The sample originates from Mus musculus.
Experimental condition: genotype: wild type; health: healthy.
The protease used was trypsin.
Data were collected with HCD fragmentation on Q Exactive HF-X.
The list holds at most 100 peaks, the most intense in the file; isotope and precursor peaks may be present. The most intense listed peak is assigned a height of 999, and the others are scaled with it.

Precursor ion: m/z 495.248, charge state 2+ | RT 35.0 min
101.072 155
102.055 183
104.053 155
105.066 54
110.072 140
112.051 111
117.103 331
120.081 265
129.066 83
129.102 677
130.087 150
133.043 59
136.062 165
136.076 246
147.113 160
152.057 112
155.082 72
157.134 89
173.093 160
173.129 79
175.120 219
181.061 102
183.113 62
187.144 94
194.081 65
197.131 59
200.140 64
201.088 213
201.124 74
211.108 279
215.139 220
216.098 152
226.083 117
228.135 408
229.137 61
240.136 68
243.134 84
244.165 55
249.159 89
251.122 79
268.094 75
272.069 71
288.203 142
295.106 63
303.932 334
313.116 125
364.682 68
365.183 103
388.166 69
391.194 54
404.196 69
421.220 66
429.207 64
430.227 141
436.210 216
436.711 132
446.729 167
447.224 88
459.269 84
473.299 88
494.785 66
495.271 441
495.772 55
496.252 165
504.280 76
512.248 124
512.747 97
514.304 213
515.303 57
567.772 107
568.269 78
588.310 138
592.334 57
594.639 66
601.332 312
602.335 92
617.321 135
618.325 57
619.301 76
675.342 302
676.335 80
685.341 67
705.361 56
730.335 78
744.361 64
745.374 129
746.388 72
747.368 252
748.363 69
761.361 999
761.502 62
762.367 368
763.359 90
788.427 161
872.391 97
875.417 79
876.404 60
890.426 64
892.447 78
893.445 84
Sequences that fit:
1) LEQDLSER | 90%
Modified residues: none
Molecular formula: C40H68N12O17
Theoretical neutral mass: 988.4825 Da
Share of listed intensity explained: 11%
Backbone bonds with an ion: 6 of 7
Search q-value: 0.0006
Protein's organism: Mus musculus
Precursor neutral mass: 988.481 Da
Residues the ladder does not order: S6-E7
What each peak is: 101.07 = imm. Q, 102.06 = imm. E, 175.12 = y1, 215.14 = a2, 243.13 = b2, 365.18 = y6-H2O²⁺, 391.19 = y3, 504.28 = y4, 619.30 = y5, 730.34 = y6-NH3, 747.37 = y6, 876.40 = y7
Likely co-fragmented peptide: ENSQMFQGRPC[Carbamidomethyl]K, charge 3, m/z 494.56; its peaks: 147.11 = y1, 404.20 = y3, 617.32 = y5, 745.37 = y6, 892.45 = y7